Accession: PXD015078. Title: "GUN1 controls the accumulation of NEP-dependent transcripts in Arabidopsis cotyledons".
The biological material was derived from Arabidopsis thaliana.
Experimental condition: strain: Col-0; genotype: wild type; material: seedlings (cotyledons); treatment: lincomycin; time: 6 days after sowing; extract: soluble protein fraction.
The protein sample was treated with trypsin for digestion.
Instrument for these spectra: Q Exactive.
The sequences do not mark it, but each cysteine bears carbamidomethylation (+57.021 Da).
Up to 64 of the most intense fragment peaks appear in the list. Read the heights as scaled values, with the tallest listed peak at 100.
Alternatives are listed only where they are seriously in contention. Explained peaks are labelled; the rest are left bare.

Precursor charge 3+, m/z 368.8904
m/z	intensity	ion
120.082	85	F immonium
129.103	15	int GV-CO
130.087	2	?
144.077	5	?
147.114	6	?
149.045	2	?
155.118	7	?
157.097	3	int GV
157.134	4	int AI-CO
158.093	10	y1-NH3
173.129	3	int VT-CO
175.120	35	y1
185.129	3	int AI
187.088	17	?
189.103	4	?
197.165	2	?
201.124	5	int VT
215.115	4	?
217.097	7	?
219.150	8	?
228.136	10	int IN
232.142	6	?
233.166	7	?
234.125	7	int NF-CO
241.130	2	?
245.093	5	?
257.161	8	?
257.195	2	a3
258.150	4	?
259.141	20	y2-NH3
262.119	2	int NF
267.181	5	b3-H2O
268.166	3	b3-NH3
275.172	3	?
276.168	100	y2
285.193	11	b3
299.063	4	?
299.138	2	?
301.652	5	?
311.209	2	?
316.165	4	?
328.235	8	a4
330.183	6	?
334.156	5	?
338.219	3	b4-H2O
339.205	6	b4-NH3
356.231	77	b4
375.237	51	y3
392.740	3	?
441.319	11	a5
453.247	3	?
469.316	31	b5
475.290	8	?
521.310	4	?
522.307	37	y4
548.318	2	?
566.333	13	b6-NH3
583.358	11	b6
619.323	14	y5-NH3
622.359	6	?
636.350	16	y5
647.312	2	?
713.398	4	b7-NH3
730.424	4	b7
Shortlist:
1. KGVAINFVTR (confidence 0.99)
Mods: none
Theoretical neutral mass: 1103.6451 Da
Precursor error: +3.8 ppm
Intensity explained: 80%
Cleavages seen: 7 of 9
Order not fixed by the main ion series: K1-V3